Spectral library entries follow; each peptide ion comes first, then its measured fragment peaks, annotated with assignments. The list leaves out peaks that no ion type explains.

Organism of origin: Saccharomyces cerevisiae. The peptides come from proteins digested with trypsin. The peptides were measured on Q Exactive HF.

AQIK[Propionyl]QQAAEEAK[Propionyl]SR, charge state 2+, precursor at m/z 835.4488
101.071	3	Q immonium
158.093	1	y1-NH3+
172.109	1	a2+
175.119	21	y1+
183.076	12	b2-NH3+
200.103	68	b2+
256.168	1	AK[Propionyl] internal
262.151	14	y2+
296.163	2	b3-NH3+
298.212	19	IK[Propionyl] internal
313.187	33	b3+
426.273	7	QIK[Propionyl] internal
441.245	9	K[Propionyl]QQ internal
446.273	7	y3+
497.311	8	b4+
512.281	2	K[Propionyl]QQA internal
517.309	19	y4+
554.332	1	QIK[Propionyl]Q internal
578.298	1	y10-H2O++
578.791	2	y10-NH3++
625.372	2	b5+
646.356	19	y5+
736.393	2	b6-NH3+
775.394	31	y6+
846.430	56	y7+
917.467	54	y8+
1027.525	7	y9-H2O+
1028.508	20	y9-NH3+
1045.527	70	y9+
1155.580	8	y10-H2O+
1156.559	40	y10-NH3+
1173.583	100	y10+
1357.710	50	y11+
1470.800	17	y12+
Confidence: 0.90

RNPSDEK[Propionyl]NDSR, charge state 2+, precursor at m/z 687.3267
112.087	2	R-NH3 immonium
157.108	3	y1-H2O+
158.093	1	y1-NH3+
175.120	6	y1+
245.123	3	y2-NH3+
254.125	2	b2-NH3+
262.151	59	y2+
271.152	5	b2+
359.167	1	y3-H2O+
377.177	2	y3+
553.240	1	b5-NH3+
570.262	17	b5+
675.344	1	y5+
699.308	4	b6+
804.385	6	y6+
883.425	2	b7+
997.467	3	b8+
1095.459	8	b9-NH3+
1103.490	6	y9+
1112.497	54	b9+
1217.543	4	y10+
1373.643	100	precursor+
Confidence: 0.90

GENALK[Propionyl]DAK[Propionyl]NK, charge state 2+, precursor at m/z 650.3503
102.056	4	E immonium
129.102	17	y1-H2O+
130.086	3	y1-NH3+
147.113	9	y1+
158.092	14	NA-CO internal
159.076	18	a2+
186.088	15	NA internal
187.071	30	b2+
244.129	7	y2-NH3+
256.167	4	AK[Propionyl] internal
261.155	22	y2+
283.103	3	b3-H2O+
299.169	12	K[Propionyl]N internal
300.156	9	K[Propionyl]D internal
301.114	29	b3+
344.155	15	a4+
371.193	26	K[Propionyl]DA internal
372.151	25	b4+
413.238	4	LK[Propionyl]D internal
445.277	22	y3+
484.273	4	ALK[Propionyl]D internal
516.312	34	y4+
555.314	7	K[Propionyl]DAK[Propionyl] internal
631.340	65	y5+
652.336	5	b6-NH3+
815.461	100	y6+
928.547	46	y7+
999.581	11	y8+
Confidence: 0.90

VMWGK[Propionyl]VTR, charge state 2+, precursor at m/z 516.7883
104.053	4	M immonium
159.092	23	W immonium
175.119	6	y1+
203.121	29	a2+
231.115	4	b2+
242.150	2	GK[Propionyl] internal
276.166	3	y2+
290.133	3	MW-CO internal
318.126	1	MW internal
375.235	4	y3+
428.229	7	WGK[Propionyl] internal
559.356	6	y4+
616.377	54	y5+
785.431	13	y6-NH3+
802.456	100	y6+
933.498	17	y7+
Confidence: 0.90